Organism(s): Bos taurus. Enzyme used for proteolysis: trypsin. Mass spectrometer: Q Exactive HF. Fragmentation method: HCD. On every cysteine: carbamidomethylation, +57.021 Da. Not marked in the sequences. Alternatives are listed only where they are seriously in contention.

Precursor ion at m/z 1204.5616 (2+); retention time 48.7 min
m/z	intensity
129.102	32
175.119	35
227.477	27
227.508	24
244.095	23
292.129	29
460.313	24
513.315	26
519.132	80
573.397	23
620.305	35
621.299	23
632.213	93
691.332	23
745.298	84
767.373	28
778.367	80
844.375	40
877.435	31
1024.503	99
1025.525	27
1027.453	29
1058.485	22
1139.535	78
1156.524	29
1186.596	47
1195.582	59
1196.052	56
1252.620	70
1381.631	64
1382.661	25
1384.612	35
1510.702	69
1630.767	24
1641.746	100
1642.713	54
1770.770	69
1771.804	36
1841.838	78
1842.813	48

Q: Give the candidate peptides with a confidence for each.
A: KFYQAEMEELDFVSATEQSR - firm, 99%

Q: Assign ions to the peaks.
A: y1 175.119, YQ internal 292.129, y5 620.305, b5-NH3 621.299, y6 691.332, b6 767.373, y7 778.367, y8 877.435, y9 1024.503, b8 1027.453, y10 1139.535, prec-NH3++ 1196.052, y11 1252.620, b11 1384.612, y13 1510.702, b13 1630.767, y14 1641.746, y15 1770.770, b15-NH3 1771.804, y16 1841.838

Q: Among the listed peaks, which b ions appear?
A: b6, b8, b11 and b13.

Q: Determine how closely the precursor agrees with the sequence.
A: Theoretical m/z = 1204.5574, thus error = +3.5 ppm.

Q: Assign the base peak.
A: The signal at m/z 1641.746 corresponds to y14, namely the last 14 residues (MEELDFVSATEQSR), charge 1+.